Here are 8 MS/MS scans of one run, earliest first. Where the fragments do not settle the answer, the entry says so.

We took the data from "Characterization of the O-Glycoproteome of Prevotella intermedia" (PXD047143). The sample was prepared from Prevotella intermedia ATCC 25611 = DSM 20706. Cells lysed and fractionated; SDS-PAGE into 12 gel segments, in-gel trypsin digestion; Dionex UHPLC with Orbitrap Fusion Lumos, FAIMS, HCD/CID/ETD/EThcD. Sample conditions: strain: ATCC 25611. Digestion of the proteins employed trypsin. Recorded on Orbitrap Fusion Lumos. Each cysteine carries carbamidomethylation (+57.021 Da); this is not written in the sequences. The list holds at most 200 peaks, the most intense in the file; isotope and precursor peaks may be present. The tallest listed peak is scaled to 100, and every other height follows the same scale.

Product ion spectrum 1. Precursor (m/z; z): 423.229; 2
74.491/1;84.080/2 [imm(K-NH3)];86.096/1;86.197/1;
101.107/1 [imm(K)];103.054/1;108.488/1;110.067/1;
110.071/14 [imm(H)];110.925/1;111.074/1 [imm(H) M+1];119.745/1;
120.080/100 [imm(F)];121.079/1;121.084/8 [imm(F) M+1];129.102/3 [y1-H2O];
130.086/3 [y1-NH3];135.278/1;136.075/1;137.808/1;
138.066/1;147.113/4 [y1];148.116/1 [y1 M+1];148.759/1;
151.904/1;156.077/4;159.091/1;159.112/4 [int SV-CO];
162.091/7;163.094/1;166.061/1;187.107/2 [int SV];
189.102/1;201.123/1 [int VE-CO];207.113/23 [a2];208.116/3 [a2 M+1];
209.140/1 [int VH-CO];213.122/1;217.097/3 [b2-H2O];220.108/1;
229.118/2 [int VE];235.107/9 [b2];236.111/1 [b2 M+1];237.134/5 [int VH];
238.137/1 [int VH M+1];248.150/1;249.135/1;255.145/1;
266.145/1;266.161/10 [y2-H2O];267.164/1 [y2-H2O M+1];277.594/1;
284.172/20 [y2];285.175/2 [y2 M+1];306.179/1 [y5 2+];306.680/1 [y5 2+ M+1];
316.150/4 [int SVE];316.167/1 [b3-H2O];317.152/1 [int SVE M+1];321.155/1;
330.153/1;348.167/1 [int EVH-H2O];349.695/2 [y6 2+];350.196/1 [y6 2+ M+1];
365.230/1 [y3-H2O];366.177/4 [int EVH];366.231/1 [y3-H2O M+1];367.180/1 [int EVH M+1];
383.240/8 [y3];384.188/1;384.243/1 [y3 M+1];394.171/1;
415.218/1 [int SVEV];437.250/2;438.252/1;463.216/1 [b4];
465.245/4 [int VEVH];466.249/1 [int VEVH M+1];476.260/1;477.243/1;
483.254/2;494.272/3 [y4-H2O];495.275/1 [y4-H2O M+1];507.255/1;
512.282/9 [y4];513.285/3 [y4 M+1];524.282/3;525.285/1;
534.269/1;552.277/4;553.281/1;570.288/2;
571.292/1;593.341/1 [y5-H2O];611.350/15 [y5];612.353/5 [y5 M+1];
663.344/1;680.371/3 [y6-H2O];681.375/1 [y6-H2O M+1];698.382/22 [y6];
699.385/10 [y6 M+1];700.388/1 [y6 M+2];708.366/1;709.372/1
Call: FSVEVHK 99%
Calculated monoisotopic mass: 844.4443 Da
Intensity explained: 87%
Bonds covered: 6 of 6
Neutral mass: 844.443 Da

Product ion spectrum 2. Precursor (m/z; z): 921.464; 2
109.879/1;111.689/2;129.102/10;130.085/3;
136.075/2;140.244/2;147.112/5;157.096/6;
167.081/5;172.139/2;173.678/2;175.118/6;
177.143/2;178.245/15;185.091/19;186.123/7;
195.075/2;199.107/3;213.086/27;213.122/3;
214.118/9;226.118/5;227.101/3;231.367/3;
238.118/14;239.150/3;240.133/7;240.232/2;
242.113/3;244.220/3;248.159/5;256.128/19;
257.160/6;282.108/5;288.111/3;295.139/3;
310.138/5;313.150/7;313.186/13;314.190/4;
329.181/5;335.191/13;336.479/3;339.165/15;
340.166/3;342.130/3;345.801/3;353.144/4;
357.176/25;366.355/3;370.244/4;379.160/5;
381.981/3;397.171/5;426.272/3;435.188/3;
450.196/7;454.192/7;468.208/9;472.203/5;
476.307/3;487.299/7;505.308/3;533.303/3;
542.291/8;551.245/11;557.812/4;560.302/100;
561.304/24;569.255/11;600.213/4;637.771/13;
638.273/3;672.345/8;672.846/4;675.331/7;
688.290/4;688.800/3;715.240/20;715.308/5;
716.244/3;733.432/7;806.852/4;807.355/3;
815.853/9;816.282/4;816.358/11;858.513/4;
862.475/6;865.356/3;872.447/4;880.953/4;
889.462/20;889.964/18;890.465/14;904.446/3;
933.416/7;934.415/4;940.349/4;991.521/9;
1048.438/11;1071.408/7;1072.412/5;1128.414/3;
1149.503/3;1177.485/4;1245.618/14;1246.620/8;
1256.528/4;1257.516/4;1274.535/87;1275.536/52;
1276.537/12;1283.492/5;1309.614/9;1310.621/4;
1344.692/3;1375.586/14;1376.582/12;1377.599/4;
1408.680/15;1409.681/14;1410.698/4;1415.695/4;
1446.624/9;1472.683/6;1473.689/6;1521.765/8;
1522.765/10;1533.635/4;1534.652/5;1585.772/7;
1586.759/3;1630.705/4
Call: no peptide assigned
Neutral mass: 1840.913 Da

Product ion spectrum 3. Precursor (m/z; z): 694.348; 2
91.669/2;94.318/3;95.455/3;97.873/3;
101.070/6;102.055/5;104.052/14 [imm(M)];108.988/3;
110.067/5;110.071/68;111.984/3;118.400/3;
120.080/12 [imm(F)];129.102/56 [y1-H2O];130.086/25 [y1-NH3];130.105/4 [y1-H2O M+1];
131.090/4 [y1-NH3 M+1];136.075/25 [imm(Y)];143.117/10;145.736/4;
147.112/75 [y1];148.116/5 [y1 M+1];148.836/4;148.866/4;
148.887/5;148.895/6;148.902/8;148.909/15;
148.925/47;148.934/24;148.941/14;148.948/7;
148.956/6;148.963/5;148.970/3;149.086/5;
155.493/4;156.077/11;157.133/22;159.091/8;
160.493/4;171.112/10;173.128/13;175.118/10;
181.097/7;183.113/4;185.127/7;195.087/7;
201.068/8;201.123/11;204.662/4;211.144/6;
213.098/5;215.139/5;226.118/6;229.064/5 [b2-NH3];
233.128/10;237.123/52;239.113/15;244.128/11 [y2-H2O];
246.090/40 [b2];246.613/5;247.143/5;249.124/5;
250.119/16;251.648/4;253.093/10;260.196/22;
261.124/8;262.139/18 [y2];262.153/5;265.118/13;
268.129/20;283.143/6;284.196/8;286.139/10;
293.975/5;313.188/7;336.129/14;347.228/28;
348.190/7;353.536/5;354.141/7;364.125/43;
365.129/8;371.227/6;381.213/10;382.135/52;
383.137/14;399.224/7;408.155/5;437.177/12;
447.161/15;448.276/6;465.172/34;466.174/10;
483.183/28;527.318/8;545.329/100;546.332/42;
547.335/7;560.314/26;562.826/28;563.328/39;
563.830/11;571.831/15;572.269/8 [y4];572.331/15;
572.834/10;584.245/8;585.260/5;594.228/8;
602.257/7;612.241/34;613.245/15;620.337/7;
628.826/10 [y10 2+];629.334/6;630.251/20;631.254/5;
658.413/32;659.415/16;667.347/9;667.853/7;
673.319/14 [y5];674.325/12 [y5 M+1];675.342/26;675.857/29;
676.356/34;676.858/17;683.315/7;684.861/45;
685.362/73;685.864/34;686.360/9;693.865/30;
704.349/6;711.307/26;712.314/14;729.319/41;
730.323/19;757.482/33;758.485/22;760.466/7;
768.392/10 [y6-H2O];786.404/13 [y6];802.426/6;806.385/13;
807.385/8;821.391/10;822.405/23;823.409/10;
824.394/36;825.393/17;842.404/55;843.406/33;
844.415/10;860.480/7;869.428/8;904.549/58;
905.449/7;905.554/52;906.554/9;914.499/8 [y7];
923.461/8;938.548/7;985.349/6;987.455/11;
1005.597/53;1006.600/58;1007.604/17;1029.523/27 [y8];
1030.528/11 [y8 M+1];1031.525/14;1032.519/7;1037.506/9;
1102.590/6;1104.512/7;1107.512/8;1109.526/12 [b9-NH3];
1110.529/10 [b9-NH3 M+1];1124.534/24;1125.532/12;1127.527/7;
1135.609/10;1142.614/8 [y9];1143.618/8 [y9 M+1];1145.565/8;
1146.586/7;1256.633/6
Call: MNIDKLTFYDK 99%
Calculated monoisotopic mass: 1386.6853 Da
Intensity explained: 15%
Bonds covered: 9 of 10
Neutral mass: 1386.681 Da
Apparently also in the isolation window: EDHTFVLPTSIK (2+), giving y2 260.196, y3 347.228, b3 382.135, y4 448.276, b4 483.183, y5 545.329, b5 630.251, y6 658.413, b6 729.319, y7 757.482, b7 842.404, y8 904.549, y9 1005.597

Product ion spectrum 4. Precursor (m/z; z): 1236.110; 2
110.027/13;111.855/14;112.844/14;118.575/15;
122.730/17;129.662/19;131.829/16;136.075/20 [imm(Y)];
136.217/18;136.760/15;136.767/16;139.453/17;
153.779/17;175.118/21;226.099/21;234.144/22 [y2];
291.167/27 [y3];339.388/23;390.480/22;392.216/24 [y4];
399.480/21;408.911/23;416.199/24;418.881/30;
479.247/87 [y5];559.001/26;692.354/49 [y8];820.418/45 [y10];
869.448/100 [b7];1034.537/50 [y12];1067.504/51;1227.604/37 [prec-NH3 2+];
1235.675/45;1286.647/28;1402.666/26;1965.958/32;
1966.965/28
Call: LRNEIQDNGFSYTLGAGGVSTGSK 90%
Calculated monoisotopic mass: 2470.2088 Da
Intensity explained: 43%
Bonds covered: 8 of 23
Neutral mass: 2470.205 Da

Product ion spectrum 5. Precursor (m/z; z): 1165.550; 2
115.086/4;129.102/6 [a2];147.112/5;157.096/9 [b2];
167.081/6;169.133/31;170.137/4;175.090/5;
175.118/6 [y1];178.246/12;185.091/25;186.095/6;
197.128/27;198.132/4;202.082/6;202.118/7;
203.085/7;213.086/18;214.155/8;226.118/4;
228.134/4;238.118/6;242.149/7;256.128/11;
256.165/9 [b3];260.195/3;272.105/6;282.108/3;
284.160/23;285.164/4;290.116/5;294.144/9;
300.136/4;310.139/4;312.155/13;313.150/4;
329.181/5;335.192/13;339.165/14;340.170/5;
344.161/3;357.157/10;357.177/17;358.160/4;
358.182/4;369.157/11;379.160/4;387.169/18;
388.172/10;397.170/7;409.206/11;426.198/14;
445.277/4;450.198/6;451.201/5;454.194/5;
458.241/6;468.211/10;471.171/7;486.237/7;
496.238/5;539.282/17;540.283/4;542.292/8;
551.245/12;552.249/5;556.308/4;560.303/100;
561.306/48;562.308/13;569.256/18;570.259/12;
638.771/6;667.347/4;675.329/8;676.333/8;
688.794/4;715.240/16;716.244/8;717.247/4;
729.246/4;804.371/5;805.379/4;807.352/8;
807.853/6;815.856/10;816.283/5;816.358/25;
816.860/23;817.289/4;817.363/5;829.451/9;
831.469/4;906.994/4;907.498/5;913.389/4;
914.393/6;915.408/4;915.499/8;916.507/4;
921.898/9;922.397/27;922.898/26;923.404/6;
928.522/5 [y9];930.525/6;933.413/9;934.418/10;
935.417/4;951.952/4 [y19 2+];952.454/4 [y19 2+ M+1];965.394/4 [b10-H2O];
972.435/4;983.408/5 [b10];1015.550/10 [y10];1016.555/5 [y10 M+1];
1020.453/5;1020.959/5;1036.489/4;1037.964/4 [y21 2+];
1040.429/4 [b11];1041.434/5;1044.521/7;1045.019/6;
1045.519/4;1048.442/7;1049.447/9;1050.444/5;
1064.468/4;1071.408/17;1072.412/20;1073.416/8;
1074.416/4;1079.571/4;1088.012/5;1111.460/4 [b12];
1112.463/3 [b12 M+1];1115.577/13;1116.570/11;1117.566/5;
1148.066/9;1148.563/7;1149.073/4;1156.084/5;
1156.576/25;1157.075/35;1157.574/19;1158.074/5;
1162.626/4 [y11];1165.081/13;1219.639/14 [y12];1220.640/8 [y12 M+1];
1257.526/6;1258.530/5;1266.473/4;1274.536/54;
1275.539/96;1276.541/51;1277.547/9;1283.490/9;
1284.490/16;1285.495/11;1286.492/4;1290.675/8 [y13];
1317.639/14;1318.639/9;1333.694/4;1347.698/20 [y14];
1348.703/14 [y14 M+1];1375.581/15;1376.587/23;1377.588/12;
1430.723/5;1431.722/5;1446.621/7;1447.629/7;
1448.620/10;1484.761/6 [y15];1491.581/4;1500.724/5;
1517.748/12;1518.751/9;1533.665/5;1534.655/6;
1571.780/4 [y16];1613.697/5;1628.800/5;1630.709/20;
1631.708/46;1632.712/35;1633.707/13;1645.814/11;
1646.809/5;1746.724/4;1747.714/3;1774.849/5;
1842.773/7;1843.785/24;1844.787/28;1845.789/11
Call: VGVGDDESSHGAGFSIGGGINLER 90%
Calculated monoisotopic mass: 2329.0935 Da
Intensity explained: 8%
Bonds covered: 12 of 23
Neutral mass: 2329.085 Da
Apparently also in the isolation window: QISNLQQSISDAEQRGENALK (2+), giving y1 147.112, b2 242.149, y2 260.195, b3 329.181, y4 445.277, b5 556.308, y8 915.499, y10 1115.577, y12 1317.639, y13 1430.723, y14 1517.748, y15 1645.814

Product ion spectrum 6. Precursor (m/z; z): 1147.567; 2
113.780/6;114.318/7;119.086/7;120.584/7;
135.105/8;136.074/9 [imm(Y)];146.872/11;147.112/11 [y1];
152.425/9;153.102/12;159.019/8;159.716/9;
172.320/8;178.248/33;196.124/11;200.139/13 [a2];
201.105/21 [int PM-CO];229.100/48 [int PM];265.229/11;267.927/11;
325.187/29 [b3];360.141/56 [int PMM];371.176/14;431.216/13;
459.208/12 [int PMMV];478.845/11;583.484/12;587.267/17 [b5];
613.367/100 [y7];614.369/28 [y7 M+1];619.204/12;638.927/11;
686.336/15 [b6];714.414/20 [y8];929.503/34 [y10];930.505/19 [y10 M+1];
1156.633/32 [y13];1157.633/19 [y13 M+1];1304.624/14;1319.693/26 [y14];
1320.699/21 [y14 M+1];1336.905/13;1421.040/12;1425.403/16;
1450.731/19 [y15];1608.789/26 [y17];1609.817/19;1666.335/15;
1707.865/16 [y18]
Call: NLPMMVGTMYGAVTNTPGLGAAK 90%
Calculated monoisotopic mass: 2293.1269 Da
Intensity explained: 65%
Bonds covered: 10 of 22
Neutral mass: 2293.119 Da

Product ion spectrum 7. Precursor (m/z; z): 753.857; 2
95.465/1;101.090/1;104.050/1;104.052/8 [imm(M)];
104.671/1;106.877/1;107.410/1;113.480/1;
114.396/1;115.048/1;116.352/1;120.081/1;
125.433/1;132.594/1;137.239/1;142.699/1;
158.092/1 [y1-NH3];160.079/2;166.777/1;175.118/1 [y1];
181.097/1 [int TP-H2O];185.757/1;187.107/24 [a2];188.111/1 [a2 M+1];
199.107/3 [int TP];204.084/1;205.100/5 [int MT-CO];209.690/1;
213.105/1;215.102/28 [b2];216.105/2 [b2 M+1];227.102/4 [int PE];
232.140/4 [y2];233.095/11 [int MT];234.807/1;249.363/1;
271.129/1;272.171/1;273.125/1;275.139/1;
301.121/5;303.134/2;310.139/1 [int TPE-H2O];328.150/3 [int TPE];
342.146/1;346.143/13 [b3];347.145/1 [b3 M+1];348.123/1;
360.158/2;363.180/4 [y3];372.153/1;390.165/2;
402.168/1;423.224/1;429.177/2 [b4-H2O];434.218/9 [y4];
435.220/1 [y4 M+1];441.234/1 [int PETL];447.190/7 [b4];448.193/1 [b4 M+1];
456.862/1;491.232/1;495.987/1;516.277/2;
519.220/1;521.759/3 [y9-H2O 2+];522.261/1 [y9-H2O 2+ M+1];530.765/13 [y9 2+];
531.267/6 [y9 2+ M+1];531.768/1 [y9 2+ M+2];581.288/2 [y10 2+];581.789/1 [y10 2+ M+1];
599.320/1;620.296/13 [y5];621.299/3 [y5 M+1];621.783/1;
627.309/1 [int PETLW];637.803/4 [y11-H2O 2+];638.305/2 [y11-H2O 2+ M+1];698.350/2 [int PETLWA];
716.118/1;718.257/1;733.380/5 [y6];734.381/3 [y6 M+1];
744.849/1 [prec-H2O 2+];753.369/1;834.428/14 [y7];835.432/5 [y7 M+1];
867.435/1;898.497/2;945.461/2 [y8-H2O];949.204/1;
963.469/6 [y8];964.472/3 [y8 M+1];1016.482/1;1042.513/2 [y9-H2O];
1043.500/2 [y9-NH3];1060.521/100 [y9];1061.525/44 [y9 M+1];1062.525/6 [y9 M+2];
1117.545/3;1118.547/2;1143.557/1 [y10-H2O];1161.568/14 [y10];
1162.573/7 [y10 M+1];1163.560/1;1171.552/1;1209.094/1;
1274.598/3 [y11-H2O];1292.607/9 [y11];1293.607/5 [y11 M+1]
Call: DVMTPETLWAMGR 99%
Calculated monoisotopic mass: 1505.7007 Da
Intensity explained: 87%
Bonds covered: 11 of 12
Neutral mass: 1505.699 Da

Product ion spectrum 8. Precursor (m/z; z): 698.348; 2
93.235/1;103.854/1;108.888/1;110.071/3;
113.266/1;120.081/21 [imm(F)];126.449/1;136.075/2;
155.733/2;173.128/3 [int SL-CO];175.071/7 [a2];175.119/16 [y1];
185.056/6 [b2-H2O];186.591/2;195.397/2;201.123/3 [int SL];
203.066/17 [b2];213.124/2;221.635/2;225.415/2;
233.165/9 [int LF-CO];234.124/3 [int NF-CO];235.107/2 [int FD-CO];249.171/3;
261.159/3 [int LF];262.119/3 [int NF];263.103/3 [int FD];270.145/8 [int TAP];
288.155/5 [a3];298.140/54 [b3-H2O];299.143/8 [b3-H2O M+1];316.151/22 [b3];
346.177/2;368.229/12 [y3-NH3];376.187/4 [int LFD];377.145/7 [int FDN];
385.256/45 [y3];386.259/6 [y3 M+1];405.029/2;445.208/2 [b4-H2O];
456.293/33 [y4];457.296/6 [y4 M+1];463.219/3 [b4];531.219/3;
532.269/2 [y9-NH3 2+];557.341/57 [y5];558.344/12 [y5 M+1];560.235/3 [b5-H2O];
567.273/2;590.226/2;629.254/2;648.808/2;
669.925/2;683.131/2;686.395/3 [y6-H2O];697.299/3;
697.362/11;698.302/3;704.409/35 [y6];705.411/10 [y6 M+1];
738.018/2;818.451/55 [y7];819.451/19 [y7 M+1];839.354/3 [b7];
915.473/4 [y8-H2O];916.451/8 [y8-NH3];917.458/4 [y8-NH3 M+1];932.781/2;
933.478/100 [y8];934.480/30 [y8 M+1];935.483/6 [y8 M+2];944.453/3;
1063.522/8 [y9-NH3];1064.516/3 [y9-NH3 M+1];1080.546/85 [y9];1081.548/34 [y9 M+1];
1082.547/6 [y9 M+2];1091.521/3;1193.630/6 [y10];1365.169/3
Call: DSLFDNFTAPIR 99%
Calculated monoisotopic mass: 1394.6830 Da
Intensity explained: 92%
Bonds covered: 9 of 11
Neutral mass: 1394.681 Da